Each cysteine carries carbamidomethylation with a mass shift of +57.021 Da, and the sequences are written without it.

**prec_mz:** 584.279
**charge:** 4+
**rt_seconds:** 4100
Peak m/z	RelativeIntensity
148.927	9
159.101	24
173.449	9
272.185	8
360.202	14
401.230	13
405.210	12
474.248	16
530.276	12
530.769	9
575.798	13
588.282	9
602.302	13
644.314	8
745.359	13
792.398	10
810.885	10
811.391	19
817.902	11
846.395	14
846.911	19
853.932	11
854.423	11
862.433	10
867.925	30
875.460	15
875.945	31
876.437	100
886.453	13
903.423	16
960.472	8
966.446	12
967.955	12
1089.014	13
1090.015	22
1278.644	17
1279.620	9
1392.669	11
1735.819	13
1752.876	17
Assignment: SKGDKPEAETDSVQMANEELR
Conf.: 99%
Modified residues: none
Intensity explained: 27%
Bonds covered: 10 of 20
Neutral mass: 2333.087 Da
Order taken from the database: S1-D4, K5-T10, S12-Q14
Assigned peaks: 159.101 z1 +R | 272.185 z2 +L | 401.230 z3 +E | 530.276 z4 +E | 644.314 z5 +N | 846.395 z7 +MA | 405.210 c4 | 530.769 c10^2 | 588.282 c11^2 +D | 745.359 c14^2 +SVQ | 810.885 c15^2 +M | 903.423 c17^2 +AN | 967.955 c18^2 +E | 1089.014 c20^2 +EL

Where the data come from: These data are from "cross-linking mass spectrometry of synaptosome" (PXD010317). Material from Mus musculus was analysed. Conditions of this sample: run type: fraction series; strain: C57BL/6; material: cerebellum; extract: synaptosome fraction; treatment: DSSO cross-linking; fraction: SCX fraction 19. Protein cleavage by trypsin. Acquisition details: instrument LTQ Orbitrap Elite, fragmentation ETD.